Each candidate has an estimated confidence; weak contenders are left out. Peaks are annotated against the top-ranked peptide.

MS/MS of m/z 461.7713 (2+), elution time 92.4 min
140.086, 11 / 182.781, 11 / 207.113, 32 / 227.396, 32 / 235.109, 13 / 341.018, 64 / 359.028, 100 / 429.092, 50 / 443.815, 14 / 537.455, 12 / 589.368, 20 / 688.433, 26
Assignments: y5 at 589.368 | y6 at 688.433 | b2 at 235.109 | a2 at 207.113
Call: SFVLTSLR 90%
Molecular formula: C42H71N11O12
Precursor error: -0.3 ppm
Cleavages seen: 2 of 7
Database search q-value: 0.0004
Source protein: Ribonuclease Z (rnz, Q04LL3)
Precursor neutral mass: 921.528 Da

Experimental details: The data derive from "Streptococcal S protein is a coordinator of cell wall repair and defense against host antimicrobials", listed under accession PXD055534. The biological material was derived from Streptococcus pneumoniae D39. The study examines how the conserved streptococcal S protein (Ess) coordinates cell wall repair and modification in Streptococcus pneumoniae. Proteins interacting with the S protein were identified by GFP-Trap pull-down of a GFP-Ess fusion strain compared with a strain expressing GFP alone as a negative control, followed by LC-MS/MS. The sample: strain: D39; material: cell lysate; medium: C+Y medium; time: exponential phase (OD600 0.2); extract: GFP-Trap pull-down. The enzyme used for digestion was trypsin. Measurements were performed with Orbitrap Exploris 480 as the instrument.